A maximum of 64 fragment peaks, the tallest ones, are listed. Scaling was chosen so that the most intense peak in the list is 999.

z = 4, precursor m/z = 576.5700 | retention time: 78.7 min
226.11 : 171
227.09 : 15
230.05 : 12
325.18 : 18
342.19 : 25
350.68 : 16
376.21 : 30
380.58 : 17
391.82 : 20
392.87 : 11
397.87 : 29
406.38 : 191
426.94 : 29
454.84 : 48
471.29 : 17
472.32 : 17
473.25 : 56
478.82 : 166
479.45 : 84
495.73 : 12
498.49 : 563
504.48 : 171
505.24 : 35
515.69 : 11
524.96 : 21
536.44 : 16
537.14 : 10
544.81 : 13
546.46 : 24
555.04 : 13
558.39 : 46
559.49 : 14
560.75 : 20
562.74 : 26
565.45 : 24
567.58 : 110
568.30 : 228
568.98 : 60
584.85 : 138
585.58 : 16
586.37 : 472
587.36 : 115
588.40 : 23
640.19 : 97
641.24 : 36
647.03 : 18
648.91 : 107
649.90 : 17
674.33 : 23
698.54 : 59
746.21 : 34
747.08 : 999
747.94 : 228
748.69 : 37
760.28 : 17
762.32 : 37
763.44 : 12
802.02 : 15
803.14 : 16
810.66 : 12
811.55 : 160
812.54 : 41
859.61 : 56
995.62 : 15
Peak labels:
| m/z | ion |
|---|---|
| 376.21 | y1 |
| 478.82 | y6 2+ |
| 584.85 | y8 2+ |
| 648.91 | y9 2+ |
| 698.54 | y10 2+ |
| 747.08 | y11 2+ |
| 498.49 | y11 3+ |
| 473.25 | b2 |
| 586.37 | b3 |
| 342.19 | b4 2+ |
| 811.55 | b5 |
| 406.38 | b5 2+ |
| 454.84 | b6 2+ |
| 504.48 | b7 2+ |
| 674.33 | b10 2+ |
| 558.39 | a3 |
| 568.30 | b8 2+ or b3-H2O |
| 640.19 | y9-H2O 2+ or y9-NH3 2+ |
| 587.36 | b3 13C |
| 812.54 | b5 13C |
Sequence: DK(tmt)LPQPVQPDPVSHC(cam)K(tmt)
Confidence: 0.99
Competing matches: none in contention
Modified residues: a TMT 6/10/11-plex tag on K2, carbamidomethylation on C15 and a TMT 6/10/11-plex tag on K16; Elemental formula: C96[13C]8H169N25[15N]2O29S; Calculated monoisotopic mass: 2302.2509 Da; Mass error: -0.0 ppm; Intensity explained: 72%; Bond coverage: 9 of 15

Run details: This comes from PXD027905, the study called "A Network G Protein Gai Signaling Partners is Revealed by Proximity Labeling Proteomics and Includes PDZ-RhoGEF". Taxon: Homo sapiens. The sample was digested using trypsin. Spectra from Orbitrap Fusion, fragmentation method CID. Fragment m/z values are accurate only to about 0.5.